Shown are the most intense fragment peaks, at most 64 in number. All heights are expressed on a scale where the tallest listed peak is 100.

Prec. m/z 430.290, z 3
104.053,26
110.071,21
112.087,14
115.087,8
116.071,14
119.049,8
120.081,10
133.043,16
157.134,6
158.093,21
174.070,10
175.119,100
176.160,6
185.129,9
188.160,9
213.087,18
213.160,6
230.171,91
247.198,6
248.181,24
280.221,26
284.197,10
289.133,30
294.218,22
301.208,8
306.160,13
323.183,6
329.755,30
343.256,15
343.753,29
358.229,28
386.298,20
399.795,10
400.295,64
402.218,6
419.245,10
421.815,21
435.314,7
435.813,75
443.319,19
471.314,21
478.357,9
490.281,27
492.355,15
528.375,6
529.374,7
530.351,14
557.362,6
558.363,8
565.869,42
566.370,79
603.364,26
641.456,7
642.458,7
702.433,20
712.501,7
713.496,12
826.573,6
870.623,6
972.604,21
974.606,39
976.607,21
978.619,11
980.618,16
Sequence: (+229.16)-K(+229.16)VLAIMR (confidence 0.99)
Mods: a TMT 6/10/11-plex tag on the N-terminus and a TMT 6/10/11-plex tag on K1
Calculated mass: 1287.8466 Da
Bond coverage: 6 of 6
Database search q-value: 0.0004
From protein: Zinc finger CCCH-type antiviral protein 1 (Zc3hav1, Q3UPF5)
Species: Mus musculus
Neutral mass: 1287.848 Da
Annotation:
ion	m/z
y1	175.119
y2	306.160
y3	419.245
y4	490.281
y5	603.364
y6	702.433
b1++	294.218
b2++	343.753
b3++	400.295
b4	870.623
b4++	435.813
b5++	492.355
y1-NH3	158.093
y2-NH3	289.133
y3-NH3	402.218
int VLA	284.197
Imm-M	104.053
Imm-R-NH3	112.087
cleaved tag	230.171

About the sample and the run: This one is from Mus musculus. enzyme=trypsin. For these measurements the instrument was LTQ Orbitrap Elite and fragmentation was done by HCD.